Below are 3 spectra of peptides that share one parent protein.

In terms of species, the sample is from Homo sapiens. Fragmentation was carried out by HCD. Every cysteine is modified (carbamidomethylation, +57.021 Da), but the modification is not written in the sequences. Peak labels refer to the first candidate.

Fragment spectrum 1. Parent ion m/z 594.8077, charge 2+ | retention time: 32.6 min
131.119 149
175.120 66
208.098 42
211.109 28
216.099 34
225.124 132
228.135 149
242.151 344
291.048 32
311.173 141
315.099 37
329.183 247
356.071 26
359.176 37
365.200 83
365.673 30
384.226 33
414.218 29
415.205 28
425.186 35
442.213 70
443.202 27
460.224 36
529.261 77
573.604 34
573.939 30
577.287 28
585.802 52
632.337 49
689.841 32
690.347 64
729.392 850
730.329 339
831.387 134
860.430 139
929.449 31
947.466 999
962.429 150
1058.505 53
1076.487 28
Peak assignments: [(175.120, "y1"), (216.099, "internal QS"), (225.124, "b2-NH3"), (242.151, "b2"), (311.173, "b3-H2O"), (329.183, "b3"), (365.200, "y6²⁺"), (442.213, "b4-H2O"), (443.202, "b4-NH3"), (460.224, "b4"), (529.261, "y9-H2O²⁺"), (585.802, "prec-H2O²⁺"), (632.337, "y5"), (729.392, "y6"), (860.430, "y7"), (929.449, "y8-H2O"), (947.466, "y8"), (1058.505, "y9-NH3")]
Best candidate: LQSMPSEQIR
How sure: confident

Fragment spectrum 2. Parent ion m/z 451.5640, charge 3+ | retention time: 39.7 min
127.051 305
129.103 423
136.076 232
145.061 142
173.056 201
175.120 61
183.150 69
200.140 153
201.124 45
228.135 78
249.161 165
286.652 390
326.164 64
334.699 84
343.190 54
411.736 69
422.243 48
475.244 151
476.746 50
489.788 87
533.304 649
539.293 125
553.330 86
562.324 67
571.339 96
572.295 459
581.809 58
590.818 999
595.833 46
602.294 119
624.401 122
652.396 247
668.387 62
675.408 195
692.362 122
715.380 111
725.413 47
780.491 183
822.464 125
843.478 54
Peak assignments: [(145.061, "a2"), (173.056, "b2"), (334.699, "y5²⁺"), (343.190, "internal WR"), (411.736, "y7²⁺"), (489.788, "y8²⁺"), (533.304, "y9²⁺"), (553.330, "y4-H2O"), (571.339, "y4"), (581.809, "y10-H2O²⁺"), (590.818, "y10²⁺"), (602.294, "b11-H2O²⁺"), (668.387, "y5"), (725.413, "y6"), (822.464, "y7")]
Best candidate: GDDSRPGPWRPL
How sure: confident

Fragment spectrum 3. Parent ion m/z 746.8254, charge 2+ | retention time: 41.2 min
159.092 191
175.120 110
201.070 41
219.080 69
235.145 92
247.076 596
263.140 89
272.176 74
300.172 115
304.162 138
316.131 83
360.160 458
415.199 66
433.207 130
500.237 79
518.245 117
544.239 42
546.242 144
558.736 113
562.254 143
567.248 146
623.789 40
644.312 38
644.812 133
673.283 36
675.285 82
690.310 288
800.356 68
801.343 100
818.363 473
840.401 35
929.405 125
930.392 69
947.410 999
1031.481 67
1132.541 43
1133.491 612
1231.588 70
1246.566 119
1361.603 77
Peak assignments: [(159.092, "W immonium"), (175.120, "y1"), (219.080, "a2"), (247.076, "b2"), (272.176, "internal LW-CO"), (300.172, "internal LW"), (304.162, "y2"), (316.131, "internal WE"), (360.160, "b3"), (415.199, "y3-H2O"), (433.207, "y3"), (518.245, "a4"), (544.239, "y4-H2O"), (546.242, "b4"), (558.736, "y8-NH3²⁺"), (562.254, "y4"), (567.248, "y8²⁺"), (623.789, "y9²⁺"), (673.283, "y5-NH3"), (675.285, "b5"), (690.310, "y5"), (800.356, "y6-H2O"), (801.343, "y6-NH3"), (818.363, "y6"), (929.405, "y7-H2O"), (930.392, "y7-NH3"), (947.410, "y7"), (1133.491, "y8"), (1246.566, "y9"), (1361.603, "y10")]
Best candidate: MDLWEQQEEER
How sure: confident

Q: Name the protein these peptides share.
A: Eukaryotic translation initiation factor 3 subunit A (EIF3A, Q14152).

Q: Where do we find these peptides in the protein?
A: LQSMPSEQIR (511-520), MDLWEQQEEER (722-732), GDDSRPGPWRPL (1161-1172).

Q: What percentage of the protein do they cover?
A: A total of 33 of 1382 residues (2%).